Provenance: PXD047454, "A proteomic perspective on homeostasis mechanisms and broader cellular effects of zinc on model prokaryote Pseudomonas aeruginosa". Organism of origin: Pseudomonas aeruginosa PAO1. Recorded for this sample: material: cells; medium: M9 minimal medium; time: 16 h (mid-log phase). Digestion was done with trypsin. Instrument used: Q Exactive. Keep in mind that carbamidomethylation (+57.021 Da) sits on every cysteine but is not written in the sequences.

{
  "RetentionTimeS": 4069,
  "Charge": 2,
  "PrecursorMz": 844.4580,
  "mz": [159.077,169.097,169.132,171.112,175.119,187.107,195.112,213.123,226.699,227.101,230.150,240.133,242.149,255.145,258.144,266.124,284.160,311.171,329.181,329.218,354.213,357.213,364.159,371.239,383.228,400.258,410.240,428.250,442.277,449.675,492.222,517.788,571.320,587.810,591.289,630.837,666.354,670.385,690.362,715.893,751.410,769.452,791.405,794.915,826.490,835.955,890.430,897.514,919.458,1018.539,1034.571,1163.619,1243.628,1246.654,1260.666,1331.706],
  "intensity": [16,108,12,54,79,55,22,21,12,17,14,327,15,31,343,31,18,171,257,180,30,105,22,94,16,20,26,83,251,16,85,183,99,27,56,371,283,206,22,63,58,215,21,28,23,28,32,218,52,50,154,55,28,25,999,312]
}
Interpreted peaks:
y(1) +R 175.12
y(3) +PV 371.24
y(4) +A 442.28
y(5) +E 571.32
y(6) +V 670.39
y(7) +V 769.45
y(8) +Q 897.51
y(9) +H 1034.57
y(9)^2 517.79
y(10) +E 1163.62
y(11) +P 1260.67
y(11)^2 630.84
y(12) +A 1331.71
y(12)^2 666.35
y(13)^2 +V 715.89
y(14)^2 +A 751.41
y(15)^2 +S 794.92
b(2) +VS 187.11
b(3) +A 258.14
b(4) +V 357.21
b(5) +A 428.25
b(8) +PEH 791.41
b(9) +Q 919.46
b(10) +V 1018.54
b(12) +VE 1246.65
y(3)-NH3 354.21
y(11)-NH3 1243.63
b(2)-H2O 169.10
b(3)-H2O 240.13
b(5)-H2O 410.24
a(3) 230.15
a(4) 329.22
a(5) 400.26
precursor-NH3^2 835.96
internal SA 159.08
internal AV 171.11
internal PE 227.10
internal AVA 242.15
internal HQ 266.12
internal SAVA 329.18
internal PEH 364.16
internal PEHQ 492.22
internal PEHQV 591.29
Possible peptides:
1) VSAVAPEHQVVEAPVR [firm, 99%]
Modified residues: none; Chemical formula: C74H122N22O23; Calculated monoisotopic mass: 1686.9053 Da; Error: -2.3 ppm; Intensity explained: 93%; Cleavages seen: 14 of 15; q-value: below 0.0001; Taxon: Pseudomonas aeruginosa; Order taken from the database: P14-V15